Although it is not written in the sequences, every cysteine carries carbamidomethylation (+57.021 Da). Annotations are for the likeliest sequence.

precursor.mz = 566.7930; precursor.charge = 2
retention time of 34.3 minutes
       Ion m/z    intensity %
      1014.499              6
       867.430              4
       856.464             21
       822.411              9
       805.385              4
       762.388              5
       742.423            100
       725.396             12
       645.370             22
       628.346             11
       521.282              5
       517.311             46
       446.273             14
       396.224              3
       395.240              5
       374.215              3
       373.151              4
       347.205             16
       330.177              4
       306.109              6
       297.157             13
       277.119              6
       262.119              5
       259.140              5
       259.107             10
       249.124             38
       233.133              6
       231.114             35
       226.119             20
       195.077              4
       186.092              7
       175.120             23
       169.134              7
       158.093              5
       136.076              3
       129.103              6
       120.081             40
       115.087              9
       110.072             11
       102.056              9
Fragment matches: 102.056 [a1] | 120.081 [immonium F] | 158.093 [y1-NH3] | 175.120 [y1] | 226.119 [int(PQ)] | 249.124 [a2] | 259.107 [b2-H2O] | 259.140 [y2-NH3] | 262.119 [int(FN)] | 277.119 [b2] | 297.157 [int(PQA)] | 330.177 [y3-NH3] | 347.205 [y3] | 373.151 [b3-H2O] | 396.224 [int(PQAV)] | 446.273 [y4] | 517.311 [y5] | 628.346 [y6-NH3] | 645.370 [y6] | 725.396 [y7-NH3] | 742.423 [y7] | 856.464 [y8]
Ranking:
1. EFNPQAVATR (99%)
Mods: none | Calculated mass: 1131.5673 Da | Error: +3.7 ppm | Cleavages seen: 7 of 9 | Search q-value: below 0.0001 | Order taken from the database: E1-F2, A8-T9

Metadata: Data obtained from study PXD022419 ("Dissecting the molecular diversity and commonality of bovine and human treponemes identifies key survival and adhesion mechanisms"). Sample details: material: cell pellet. The peptides come from proteins digested with trypsin. The peptides were measured on Q Exactive.